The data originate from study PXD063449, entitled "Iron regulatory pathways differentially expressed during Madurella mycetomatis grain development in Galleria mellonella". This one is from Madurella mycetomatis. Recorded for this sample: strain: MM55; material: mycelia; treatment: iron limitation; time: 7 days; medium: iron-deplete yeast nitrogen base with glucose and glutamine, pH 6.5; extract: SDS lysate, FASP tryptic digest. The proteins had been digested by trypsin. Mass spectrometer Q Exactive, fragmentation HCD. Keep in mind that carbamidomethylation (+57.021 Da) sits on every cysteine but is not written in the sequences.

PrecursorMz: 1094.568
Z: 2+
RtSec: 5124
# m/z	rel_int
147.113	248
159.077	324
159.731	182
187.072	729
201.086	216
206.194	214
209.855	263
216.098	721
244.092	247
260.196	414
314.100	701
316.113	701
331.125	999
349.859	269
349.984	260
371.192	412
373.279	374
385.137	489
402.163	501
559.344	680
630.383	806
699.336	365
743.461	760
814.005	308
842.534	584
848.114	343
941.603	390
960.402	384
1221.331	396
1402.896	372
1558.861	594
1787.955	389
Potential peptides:
  SQDAEVGDGTTSVVVLAGEILK (0.99)
Elemental formula: C93H158N24O36 | Matched intensity: 77% | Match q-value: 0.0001 | From protein: T-complex protein 1 subunit eta (MMYC01_205392, A0A175W079) | Location: 89-110 | Protein's organism: Madurella mycetomatis
Marked peaks: y1 at 147.11 | y2 at 260.20 | y3 at 373.28 | y5 at 559.34 | y6 at 630.38 | y7 at 743.46 | y8 at 842.53 | y9 at 941.60 | y16 at 1558.86 | b2 at 216.10 | b3 at 331.13 | b4 at 402.16 | b10 at 960.40 | b3-NH3 at 314.10 | b4-NH3 at 385.14 | int GT at 159.08 | int DA at 187.07 | int AE at 201.09 | int QD at 244.09 | int DAE at 316.11 | int LAGE at 371.19